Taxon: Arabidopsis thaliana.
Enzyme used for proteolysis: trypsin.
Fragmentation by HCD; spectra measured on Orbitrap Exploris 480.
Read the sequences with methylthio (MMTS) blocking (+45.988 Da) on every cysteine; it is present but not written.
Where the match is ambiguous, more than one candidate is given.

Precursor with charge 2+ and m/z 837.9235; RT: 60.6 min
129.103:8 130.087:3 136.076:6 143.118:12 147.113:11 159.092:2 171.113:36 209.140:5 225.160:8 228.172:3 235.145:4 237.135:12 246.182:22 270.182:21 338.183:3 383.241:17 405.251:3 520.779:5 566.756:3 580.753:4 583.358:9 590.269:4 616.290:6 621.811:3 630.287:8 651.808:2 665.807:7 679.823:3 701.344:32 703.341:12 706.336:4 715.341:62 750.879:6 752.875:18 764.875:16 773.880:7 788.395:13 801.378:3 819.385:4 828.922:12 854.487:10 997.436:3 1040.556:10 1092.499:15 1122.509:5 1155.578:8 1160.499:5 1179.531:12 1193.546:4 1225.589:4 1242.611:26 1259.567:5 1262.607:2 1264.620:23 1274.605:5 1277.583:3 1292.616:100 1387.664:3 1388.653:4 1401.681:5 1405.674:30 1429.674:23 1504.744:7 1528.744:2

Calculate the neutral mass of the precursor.
1673.832 Da [(m/z − 1.00728) × 2].

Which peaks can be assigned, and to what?
y(1) = 147.113; y(2) = 246.182; y(3) = 383.241; y(5) = 583.358; y(7) = 854.487; y(9) = 1040.556; y(9)^2 = 520.779; y(10) = 1155.578; y(11) = 1242.611; y(11)^2 = 621.811; y(12) = 1405.674; y(12)^2 = 703.341; y(13) = 1504.744; y(13)^2 = 752.875; y(14)^2 = 788.395; b(2) = 171.113; b(3) = 270.182; b(7) = 706.336; b(10) = 1092.499; b(11) = 1179.531; b(11)^2 = 590.269; b(12) = 1292.616; b(13) = 1429.674; b(13)^2 = 715.341; b(14) = 1528.744; b(14)^2 = 764.875; y(1)-H2O = 129.103; y(1)-NH3 = 130.087; y(2)-H2O = 228.172; y(11)-NH3 = 1225.589; y(12)-H2O = 1387.664; y(12)-NH3 = 1388.653; b(12)-H2O = 1274.605; a(2) = 143.118; a(12) = 1264.620; a(13) = 1401.681; prec-H2O^2 = 828.922; int HV-CO = 209.140; int HV = 237.135; int SLH = 338.183; imm Y = 136.076

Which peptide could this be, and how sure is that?
VAVYSDADRDSLHVK
Confidence in the match: confident